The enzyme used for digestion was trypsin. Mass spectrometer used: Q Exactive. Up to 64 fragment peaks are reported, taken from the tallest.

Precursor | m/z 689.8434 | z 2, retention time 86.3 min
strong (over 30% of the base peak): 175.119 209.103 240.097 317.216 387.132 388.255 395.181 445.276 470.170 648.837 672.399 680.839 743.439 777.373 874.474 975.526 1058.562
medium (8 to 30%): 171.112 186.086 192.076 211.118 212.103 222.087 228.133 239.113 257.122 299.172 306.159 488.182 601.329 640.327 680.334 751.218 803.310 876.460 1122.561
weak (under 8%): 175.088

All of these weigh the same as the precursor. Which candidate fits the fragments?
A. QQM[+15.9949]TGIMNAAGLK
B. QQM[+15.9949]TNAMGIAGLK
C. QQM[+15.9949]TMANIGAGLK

Choice C (QQM[+15.9949]TMANIGAGLK). Matched b and y ion counts: 6 for A, 6 for B and 9 for C.

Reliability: 99%
Annotated peaks: int IG = 171.112, int AN = 186.086, int NI = 228.133, b2-H2O = 239.113, b2-NH3 = 240.097, b2 = 257.122, int ANI = 299.172, y3 = 317.216, b3-NH3 = 387.132, y4 = 388.255, y5 = 445.276, b4-NH3 = 488.182, y7 = 672.399, prec-H2O(2+) = 680.839, y8 = 743.439, b7-H2O = 803.310, y9 = 874.474, y10 = 975.526, y11-CH4SO = 1058.562, y11 = 1122.561